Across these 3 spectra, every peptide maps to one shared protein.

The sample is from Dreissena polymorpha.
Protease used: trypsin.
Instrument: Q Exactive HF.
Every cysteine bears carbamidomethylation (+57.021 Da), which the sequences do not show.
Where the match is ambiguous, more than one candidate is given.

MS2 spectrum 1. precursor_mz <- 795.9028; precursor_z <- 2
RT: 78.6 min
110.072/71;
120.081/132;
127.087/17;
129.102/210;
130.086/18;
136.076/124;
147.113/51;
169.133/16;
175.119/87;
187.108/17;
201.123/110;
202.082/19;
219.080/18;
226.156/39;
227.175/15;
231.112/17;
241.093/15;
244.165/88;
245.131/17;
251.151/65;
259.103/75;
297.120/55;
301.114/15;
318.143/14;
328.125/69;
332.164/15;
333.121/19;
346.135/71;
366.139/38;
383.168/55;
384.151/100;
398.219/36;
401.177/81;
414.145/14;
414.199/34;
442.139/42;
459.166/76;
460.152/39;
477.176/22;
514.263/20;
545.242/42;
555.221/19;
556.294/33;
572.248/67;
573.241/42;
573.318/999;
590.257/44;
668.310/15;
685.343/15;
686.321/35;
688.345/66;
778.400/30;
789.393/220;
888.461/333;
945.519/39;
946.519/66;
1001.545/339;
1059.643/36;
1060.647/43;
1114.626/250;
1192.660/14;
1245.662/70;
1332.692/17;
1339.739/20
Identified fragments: 175.119: y1 | 573.318: y5 | 688.345: y6 | 789.393: y7 | 888.461: y8 | 1001.545: y9 | 1114.626: y10 | 1245.662: y11 | 1332.692: y12 | 259.103: b3 | 346.135: b4 | 477.176: b5 | 590.257: b6 | 556.294: y5-NH3 | 241.093: b3-H2O | 328.125: b4-H2O | 459.166: b5-H2O | 460.152: b5-NH3 | 572.248: b6-H2O | 686.321: b7-NH3 | 231.112: a3 | 318.143: a4 | 201.123: int. VT | 202.082: int. NS | 219.080: int. SM | 227.175: int. LL | 245.131: int. ML | 332.164: int. SML | 333.121: int. NSM
Best hit: SGNSMLLVTDPLGMR
Match confidence: very strong, 99%

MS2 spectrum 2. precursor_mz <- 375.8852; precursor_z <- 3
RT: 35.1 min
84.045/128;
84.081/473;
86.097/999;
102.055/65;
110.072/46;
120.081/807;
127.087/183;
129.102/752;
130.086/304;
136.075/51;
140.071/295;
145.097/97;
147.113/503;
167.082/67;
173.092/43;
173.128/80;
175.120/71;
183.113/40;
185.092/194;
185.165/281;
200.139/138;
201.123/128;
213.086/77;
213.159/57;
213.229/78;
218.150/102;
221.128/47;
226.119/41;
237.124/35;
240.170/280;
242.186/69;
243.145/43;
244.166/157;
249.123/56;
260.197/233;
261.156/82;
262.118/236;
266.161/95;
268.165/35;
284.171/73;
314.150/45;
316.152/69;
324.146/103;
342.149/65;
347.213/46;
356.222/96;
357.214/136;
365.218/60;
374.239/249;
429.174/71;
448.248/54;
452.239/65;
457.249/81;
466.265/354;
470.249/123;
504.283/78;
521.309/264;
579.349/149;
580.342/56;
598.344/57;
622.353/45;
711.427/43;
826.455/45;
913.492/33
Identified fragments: 147.113: y1 | 284.171: y2 | 470.249: y3 | 598.344: y4 | 711.427: y5 | 356.222: y5++ | 826.455: y6 | 913.492: y7 | 457.249: y7++ | 213.159: b2 | 129.102: y1-H2O | 130.086: y1-NH3 | 266.161: y2-H2O | 452.239: y3-H2O | 448.248: y7-H2O++ | 185.165: a2 | 316.152: int. LSD | 357.214: int. DLK | 84.081: imm. K-NH3 | 86.097: imm. L/I | 110.072: imm. H
Best hit: VLSDLKWHK
Match confidence: very strong, 99%

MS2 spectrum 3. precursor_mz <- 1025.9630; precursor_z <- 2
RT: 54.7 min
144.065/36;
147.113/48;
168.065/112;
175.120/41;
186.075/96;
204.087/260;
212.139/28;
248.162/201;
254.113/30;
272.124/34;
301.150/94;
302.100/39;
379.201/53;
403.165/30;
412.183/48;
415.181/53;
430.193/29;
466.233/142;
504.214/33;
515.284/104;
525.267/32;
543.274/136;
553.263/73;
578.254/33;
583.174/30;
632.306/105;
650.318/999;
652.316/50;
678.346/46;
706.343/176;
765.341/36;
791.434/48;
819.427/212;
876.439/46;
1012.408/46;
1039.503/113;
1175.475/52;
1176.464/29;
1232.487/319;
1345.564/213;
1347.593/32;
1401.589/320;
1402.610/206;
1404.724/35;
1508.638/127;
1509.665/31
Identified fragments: 147.113: y1 | 248.162: y2 | 379.201: y3 | 466.233: y4 | 553.263: y5 | 650.318: y6 | 765.341: y7 | 1012.408: y9 | 1175.475: y10 | 1232.487: y11 | 1345.564: y12 | 1508.638: y13 | 301.150: b3 | 430.193: b4 | 543.274: b5 | 706.343: b6 | 819.427: b7 | 876.439: b8 | 1039.503: b9 | 1401.589: b12 | 632.306: y6-H2O | 412.183: b4-H2O | 525.267: b5-H2O | 515.284: a5 | 678.346: a6 | 791.434: a7 | 254.113: int. PSS-H2O | 272.124: int. PSS | 302.100: int. GDE | 403.165: int. PSSM | 415.181: int. GDEL | 504.214: int. PSSMT
Best hit: KGDELYLGYCSDPSSMTK
Match confidence: very strong, 99%

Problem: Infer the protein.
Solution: Uncharacterized protein (DPMN_186528, A0A9D4DNF8).

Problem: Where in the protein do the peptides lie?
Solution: VLSDLKWHK (125-133), SGNSMLLVTDPLGMR (260-274), KGDELYLGYCSDPSSMTK (981-998).

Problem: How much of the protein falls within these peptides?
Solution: They cover 42 of 1010 residues (4%).